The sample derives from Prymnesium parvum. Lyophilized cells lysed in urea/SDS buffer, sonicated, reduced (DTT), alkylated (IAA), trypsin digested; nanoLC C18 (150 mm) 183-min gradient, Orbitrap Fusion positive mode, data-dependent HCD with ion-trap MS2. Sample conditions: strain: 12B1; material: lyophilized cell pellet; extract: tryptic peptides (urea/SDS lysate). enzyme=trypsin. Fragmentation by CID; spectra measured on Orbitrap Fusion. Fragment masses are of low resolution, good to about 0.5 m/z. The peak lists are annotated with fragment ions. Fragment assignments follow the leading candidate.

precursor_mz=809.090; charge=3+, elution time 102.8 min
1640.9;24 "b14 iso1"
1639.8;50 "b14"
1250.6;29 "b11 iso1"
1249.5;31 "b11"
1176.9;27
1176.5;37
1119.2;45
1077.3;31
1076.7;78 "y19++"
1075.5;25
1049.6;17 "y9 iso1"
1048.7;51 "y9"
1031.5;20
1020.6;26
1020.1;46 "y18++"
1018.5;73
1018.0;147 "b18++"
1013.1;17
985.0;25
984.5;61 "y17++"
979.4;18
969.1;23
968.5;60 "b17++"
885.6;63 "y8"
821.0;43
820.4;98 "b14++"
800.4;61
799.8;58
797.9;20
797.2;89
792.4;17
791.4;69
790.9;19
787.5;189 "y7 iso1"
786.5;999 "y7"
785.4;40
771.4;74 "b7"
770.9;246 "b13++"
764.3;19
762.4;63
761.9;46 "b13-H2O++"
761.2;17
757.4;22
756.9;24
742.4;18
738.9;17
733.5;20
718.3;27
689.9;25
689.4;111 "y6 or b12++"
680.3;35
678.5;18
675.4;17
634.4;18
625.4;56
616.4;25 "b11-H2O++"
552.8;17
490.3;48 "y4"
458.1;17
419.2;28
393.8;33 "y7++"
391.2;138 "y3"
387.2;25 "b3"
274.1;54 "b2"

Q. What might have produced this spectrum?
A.
1. SWLAGQQEHLVQYVPQAVPFK | very strong, 99%